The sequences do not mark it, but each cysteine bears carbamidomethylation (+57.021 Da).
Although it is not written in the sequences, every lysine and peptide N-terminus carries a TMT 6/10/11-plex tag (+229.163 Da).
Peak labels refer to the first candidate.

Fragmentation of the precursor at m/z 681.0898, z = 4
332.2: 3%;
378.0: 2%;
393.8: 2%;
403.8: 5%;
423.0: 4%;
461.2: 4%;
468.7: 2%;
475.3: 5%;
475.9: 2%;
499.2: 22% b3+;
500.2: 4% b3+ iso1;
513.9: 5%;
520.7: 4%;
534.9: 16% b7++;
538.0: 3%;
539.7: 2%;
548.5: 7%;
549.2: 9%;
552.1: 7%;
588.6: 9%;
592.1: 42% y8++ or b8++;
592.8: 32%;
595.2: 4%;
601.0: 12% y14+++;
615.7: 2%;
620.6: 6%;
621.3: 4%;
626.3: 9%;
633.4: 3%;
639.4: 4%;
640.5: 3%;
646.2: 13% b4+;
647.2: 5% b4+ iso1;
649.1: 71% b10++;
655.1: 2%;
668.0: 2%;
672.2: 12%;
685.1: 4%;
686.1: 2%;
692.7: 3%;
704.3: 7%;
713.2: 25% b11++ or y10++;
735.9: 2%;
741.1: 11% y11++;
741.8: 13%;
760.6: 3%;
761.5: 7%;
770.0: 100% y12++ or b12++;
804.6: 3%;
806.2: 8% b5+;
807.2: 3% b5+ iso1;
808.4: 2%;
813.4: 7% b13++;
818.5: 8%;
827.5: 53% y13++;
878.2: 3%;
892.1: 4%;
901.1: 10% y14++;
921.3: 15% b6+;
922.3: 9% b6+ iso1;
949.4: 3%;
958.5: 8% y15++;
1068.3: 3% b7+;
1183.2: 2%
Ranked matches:
1) IGVFCDFDGGQLSFYDAHSK [0.99]
PTMs: only the fixed ones
Chemical formula: C118[13C]8H183N27[15N]2O36S
Monoisotopic mass: 2720.3310 Da
Precursor mass error: -0.3 ppm
Explained intensity: 66%
Backbone bonds with an ion: 8 of 19
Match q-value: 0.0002
Neutral mass: 2720.330 Da

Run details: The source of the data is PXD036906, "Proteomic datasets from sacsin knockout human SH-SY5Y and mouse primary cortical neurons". Source species: Mus musculus. The peptides result from digestion with trypsin. For these spectra the fragmentation method was CID. MS2 resolution: low (0.5 m/z tolerance).